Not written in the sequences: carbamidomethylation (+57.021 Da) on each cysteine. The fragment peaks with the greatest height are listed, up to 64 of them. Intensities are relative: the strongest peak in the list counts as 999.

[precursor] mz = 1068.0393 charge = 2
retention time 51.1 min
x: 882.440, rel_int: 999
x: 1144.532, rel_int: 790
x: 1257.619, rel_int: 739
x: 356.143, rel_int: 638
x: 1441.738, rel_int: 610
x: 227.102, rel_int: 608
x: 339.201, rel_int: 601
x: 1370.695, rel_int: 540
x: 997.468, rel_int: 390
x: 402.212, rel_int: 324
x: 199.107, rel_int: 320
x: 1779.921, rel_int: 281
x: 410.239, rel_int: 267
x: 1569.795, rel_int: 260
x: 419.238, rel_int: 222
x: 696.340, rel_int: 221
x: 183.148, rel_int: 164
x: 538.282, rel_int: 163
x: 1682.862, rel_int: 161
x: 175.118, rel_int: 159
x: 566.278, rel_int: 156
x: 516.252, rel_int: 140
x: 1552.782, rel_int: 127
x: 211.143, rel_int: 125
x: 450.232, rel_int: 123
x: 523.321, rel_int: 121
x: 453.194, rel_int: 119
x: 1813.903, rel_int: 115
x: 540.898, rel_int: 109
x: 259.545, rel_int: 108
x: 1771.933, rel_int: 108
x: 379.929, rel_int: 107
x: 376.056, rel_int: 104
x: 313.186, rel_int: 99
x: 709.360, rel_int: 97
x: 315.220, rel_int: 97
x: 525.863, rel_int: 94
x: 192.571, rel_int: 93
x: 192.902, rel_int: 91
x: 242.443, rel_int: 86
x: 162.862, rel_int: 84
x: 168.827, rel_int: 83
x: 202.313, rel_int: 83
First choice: PEEPLQALIFDSVYNPFR
Assignment confidence: secure
Modifications: none | Theoretical neutral mass: 2134.0735 Da | Bonds covered: 14 of 17 | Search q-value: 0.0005 | From protein: Elongation factor 4 (lepA, A5FLU8) | Termini: one end was not made by the enzyme | Stretches of unproven order: P1-E2, S12-V13, Y14-N15
Peak identities:
- y1, 175.118
- internal PL-CO, 183.148
- a2, 199.107
- internal PL, 211.143
- b2, 227.102
- internal LQA, 313.186
- internal PLQ, 339.201
- b3, 356.143
- y3-NH3, 402.212
- internal PLQA, 410.239
- y3, 419.238
- b4, 453.194
- y4-NH3, 516.252
- internal PLQAL, 523.321
- a5, 538.282
- b5, 566.278
- y5, 696.340
- y7, 882.440
- y8, 997.468
- y9, 1144.532
- y10, 1257.619
- y11, 1370.695
- y12, 1441.738
- y13-NH3, 1552.782
- y13, 1569.795
- y14, 1682.862
- y15, 1779.921
- b16, 1813.903

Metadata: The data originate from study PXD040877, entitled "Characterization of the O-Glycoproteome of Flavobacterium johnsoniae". The sample was prepared from Flavobacterium johnsoniae UW101. The sample: strain: UW101; material: soluble fraction; extract: SDS-PAGE gel bands, trypsin digest. Protease used: trypsin. Mass spectrometer: Orbitrap Fusion Lumos.